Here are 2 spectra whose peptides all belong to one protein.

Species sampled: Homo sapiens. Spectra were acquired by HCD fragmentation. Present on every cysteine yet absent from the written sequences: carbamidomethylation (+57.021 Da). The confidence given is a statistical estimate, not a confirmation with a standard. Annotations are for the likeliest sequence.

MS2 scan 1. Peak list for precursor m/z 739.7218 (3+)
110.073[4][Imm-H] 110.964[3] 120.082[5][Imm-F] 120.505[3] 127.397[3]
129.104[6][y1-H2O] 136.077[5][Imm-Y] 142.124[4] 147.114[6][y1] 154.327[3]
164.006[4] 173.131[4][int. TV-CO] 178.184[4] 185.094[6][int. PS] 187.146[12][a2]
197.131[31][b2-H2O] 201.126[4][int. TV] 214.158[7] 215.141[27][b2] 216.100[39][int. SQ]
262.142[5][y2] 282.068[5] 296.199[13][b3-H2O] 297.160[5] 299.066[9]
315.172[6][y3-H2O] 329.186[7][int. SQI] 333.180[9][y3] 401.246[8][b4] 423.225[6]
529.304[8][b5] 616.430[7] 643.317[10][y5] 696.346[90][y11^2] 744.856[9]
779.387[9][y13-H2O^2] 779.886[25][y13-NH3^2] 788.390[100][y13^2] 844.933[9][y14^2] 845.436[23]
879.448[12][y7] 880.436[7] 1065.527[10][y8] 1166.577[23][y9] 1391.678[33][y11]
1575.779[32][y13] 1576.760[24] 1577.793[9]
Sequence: LTVSQIPSPQTWHVFYADK
Match confidence: confident, 99%
Other candidates: none found

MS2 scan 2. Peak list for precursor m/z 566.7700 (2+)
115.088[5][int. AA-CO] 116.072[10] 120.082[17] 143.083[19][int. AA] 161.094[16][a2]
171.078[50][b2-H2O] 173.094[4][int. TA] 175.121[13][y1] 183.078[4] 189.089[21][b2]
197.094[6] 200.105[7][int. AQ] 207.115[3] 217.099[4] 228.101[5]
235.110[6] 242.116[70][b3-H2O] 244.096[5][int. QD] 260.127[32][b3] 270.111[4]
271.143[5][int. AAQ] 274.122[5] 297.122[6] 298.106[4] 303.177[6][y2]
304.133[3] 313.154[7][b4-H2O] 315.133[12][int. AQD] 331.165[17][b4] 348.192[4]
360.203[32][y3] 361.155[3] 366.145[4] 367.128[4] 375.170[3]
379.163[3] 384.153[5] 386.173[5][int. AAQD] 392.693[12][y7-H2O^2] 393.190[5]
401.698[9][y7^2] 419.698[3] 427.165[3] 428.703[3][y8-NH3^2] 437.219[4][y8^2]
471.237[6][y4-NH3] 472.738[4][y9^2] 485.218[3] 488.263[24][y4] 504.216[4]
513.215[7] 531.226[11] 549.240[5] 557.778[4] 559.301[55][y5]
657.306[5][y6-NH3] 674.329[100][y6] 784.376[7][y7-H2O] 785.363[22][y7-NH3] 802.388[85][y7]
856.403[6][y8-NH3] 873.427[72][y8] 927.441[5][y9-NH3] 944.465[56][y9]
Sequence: STAAQDAQGQR
Match confidence: fairly confident, 90%
Other candidates: none found

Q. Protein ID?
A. Integral membrane protein GPR180 (GPR180, Q86V85).

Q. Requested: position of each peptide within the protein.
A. STAAQDAQGQR (31-41), LTVSQIPSPQTWHVFYADK (111-129).

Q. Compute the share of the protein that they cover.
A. 30 of its 440 residues (7%).